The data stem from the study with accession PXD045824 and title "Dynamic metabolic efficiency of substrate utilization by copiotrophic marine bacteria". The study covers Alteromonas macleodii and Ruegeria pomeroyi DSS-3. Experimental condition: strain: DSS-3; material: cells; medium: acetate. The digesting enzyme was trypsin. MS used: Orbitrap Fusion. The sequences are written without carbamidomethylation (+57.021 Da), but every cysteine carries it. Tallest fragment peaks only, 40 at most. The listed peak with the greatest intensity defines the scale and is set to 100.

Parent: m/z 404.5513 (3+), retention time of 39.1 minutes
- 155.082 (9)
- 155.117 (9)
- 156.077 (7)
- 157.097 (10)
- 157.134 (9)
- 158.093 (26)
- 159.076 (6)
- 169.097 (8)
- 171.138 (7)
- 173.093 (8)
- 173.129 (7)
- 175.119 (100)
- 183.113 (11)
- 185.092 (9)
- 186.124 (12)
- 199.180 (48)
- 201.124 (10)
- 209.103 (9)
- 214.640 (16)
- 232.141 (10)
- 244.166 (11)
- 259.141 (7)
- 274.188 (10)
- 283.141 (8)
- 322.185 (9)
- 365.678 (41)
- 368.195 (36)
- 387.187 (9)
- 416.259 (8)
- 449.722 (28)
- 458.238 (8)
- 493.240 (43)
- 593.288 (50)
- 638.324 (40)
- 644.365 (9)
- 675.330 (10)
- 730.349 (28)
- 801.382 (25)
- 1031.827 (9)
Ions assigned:
mz,ion
175.119,y1 +R
593.288,y5
730.349,y6 +H
365.678,y6^2
801.382,y7 +A
449.722,y8^2 +P
493.240,y9^2 +S
158.093,y1-NH3
259.141,y2-NH3
199.180,a2
157.097,int. SP-CO
169.097,int. PA
173.129,int. LS-CO
183.113,int. LS-H2O
185.092,int. SP
201.124,int. LS
209.103,int. AH
Proposed peptide: LLSPAHSETTR
Match confidence: near certain
Runners-up: nothing close
Chemical formula: C51H86N16O18; Cleavages seen: 6 of 10; From protein: Xanthine dehydrogenase accessory factor (xdhC, Q5LVP8); Location: 307-317; Measured neutral mass: 1210.632 Da